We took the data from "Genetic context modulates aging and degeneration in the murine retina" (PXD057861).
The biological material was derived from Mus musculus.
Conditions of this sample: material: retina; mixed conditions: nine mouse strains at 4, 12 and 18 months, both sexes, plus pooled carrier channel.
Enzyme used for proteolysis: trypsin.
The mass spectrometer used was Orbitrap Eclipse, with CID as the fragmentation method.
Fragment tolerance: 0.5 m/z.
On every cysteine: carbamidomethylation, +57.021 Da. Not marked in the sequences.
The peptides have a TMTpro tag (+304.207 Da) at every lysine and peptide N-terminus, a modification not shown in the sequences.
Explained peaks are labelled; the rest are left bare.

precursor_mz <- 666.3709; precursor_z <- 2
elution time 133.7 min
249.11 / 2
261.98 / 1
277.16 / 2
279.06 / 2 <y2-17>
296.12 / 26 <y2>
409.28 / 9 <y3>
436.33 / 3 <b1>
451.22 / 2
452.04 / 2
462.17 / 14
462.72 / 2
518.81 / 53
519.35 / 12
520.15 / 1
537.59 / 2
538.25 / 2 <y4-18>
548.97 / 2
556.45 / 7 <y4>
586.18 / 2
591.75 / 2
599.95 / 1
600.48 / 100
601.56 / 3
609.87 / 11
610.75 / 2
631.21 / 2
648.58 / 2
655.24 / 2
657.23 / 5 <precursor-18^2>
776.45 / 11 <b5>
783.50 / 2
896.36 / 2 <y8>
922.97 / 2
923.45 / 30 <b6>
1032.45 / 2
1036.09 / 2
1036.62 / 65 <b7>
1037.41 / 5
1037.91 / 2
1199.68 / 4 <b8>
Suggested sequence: MIGGLFIYN (0.99)
Mods: only the fixed ones
Formula: C57[13C]7H99N11[15N]2O15S
Mass error: -0.6 ppm
Protein: AP-2 complex subunit mu (Ap2m1, P84091)
Location: 1-9
Order not fixed by the main ion series: I2-L5